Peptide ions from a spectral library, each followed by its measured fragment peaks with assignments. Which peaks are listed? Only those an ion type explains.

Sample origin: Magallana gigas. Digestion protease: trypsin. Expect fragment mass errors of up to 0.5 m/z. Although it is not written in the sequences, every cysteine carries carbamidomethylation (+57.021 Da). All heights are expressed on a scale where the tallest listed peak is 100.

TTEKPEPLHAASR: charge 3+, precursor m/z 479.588
271.35;82 (y5^2)
333.28;34 (y3)
376.45;79 (y7^2)
392.40;15 (b7^2)
404.33;100 (y4)
405.33;17 (y4+i)
446.15;44 (y12^3)
489.45;71 (y9^2)
517.38;58 (b9^2)
541.29;68 (y5)
542.30;17 (y5+i)
553.09;55 (b10^2)
588.23;59 (b11^2)
609.04;33 (y11-H2O^2)
618.00;73 (y11^2)
668.52;15 (y12^2)
686.39;27 (b6)
751.45;29 (y7)
896.45;33 (b8)
897.48;16 (b8+i)
ID confidence: 99%

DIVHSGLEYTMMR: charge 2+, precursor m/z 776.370
465.25;14 (b4)
524.32;9 (a5)
552.28;14 (b5)
612.92;100 (y10^2)
662.51;38 (y11^2)
701.36;16 (y5)
718.76;11 (y12^2)
722.40;9 (b7)
767.50;80 (prec-H2O^2)
830.32;21 (y6)
851.40;11 (b8)
943.36;7 (y7)
1000.42;40 (y8)
1001.42;20 (y8+i)
1087.43;68 (y9)
1088.55;29 (y9+i)
1224.51;19 (y10)
1225.48;9 (y10+i)
ID confidence: 99%

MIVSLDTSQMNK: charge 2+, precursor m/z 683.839
217.15;18 (a2)
245.17;26 (b2)
344.30;19 (b3)
526.31;25 (b5-H2O)
544.35;17 (b5)
561.87;44 (y10^2)
607.21;26 (y5)
659.42;25 (b6)
674.65;100 (prec-H2O^2)
708.36;27 (y6)
760.42;15 (b7)
823.40;84 (y7)
824.41;25 (y7+i)
936.47;26 (y8)
975.38;16 (b9)
1023.46;84 (y9)
1024.44;24 (y9+i)
1106.50;16 (b10)
1122.52;76 (y10)
1123.54;30 (y10+i)
ID confidence: 99%